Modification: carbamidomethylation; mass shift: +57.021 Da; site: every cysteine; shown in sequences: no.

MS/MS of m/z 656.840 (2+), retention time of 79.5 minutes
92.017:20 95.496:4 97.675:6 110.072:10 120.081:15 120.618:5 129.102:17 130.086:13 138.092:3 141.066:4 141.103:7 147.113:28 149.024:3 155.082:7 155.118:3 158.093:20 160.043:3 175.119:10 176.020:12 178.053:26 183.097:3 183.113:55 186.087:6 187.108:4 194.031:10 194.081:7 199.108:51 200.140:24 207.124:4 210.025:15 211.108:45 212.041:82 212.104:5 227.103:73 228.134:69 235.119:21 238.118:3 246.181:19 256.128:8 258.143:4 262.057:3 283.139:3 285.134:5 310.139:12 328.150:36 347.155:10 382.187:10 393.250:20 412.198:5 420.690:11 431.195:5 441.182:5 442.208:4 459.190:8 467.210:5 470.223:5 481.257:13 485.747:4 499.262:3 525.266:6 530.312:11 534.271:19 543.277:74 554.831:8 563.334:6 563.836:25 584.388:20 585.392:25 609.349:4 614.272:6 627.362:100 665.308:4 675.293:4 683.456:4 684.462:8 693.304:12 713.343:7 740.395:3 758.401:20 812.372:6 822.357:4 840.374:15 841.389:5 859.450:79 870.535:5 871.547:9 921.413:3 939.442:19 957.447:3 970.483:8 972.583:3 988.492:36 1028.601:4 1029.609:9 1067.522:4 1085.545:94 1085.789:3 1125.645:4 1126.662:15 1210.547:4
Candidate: LNPETMPHFVK - 99%
Share of listed intensity explained: 61%
Backbone bonds with an ion: 9 of 10
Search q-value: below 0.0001
Protein: Translation initiation factor IF-2, chloroplastic (LtaPh_2211900, A0A640KHR1)
Protein's organism: Leishmania tarentolae
Precursor neutral mass: 1311.665 Da
Assignments: 627.362: y5+, 1085.545: y9+, 859.450: y7+, 543.277: y9++, 227.103: internal-PE, 228.134: b2+, 199.108: internal-PE-CO, 211.108: b2-NH3+, 988.492: y8+, 328.150: internal-PET, 147.113: y1+, 200.140: a2+, 235.119: internal-PH, 758.401: y6+, 393.250: y3+, 534.271: y9-H2O++, 246.181: y2+, 129.102: y1-H2O+, 120.081: immonium F, 481.257: internal-PHFV, 130.086: y1-NH3+, 693.304: internal-PETMPH, 310.139: internal-PET-H2O, 530.312: y4+, 382.187: internal-PHF, 110.072: immonium H, 459.190: internal-PETM, 970.483: y8-H2O+, 467.210: internal-TMPH, 212.104: internal-NP, 285.134: internal-HF, 485.747: y8-H2O++, 207.124: internal-PH-CO

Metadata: Species listed for the study: Leishmania tarentolae and Trypanosoma cruzi cruzi. Digestion was done with trypsin. These are HCD spectra acquired on Q Exactive.